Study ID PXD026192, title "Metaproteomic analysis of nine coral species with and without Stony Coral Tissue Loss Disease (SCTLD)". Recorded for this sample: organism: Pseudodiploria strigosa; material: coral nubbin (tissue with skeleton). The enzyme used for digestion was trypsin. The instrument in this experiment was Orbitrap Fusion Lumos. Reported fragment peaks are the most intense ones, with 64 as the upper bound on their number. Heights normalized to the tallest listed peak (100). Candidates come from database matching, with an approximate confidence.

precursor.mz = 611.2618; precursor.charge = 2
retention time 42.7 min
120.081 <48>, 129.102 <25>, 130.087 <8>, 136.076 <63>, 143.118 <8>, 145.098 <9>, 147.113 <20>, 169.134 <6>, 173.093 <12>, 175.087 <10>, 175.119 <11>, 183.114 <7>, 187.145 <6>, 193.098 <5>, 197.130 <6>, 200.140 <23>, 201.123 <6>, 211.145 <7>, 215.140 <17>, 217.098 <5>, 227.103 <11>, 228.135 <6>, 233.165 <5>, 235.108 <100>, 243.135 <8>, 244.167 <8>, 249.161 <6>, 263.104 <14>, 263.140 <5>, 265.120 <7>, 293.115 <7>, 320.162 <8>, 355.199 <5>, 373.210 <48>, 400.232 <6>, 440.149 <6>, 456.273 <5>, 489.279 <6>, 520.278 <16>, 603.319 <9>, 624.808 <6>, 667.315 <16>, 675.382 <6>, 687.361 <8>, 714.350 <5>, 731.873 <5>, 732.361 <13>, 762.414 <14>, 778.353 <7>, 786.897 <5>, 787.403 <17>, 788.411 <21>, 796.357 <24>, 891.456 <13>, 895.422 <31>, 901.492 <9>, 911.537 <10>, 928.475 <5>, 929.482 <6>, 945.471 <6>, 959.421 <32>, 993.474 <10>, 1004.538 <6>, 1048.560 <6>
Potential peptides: {"DFYEMYPEK": "99%"}
PTMs: none
Calculated monoisotopic mass: 1220.5060 Da
Precursor error: +2.5 ppm
Intensity explained: 50%
Bond coverage: 5 of 8
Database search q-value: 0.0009
Neutral mass: 1220.509 Da
Ion assignments:
147.113 y1
373.210 y3
667.315 y5
796.357 y6
959.421 y7
263.104 b2
129.102 y1-H2O
130.087 y1-NH3
355.199 y3-H2O
778.353 y6-H2O
235.108 a2
227.103 internal PE
265.120 internal YE-CO
293.115 internal YE
120.081 imm(F)
136.076 imm(Y)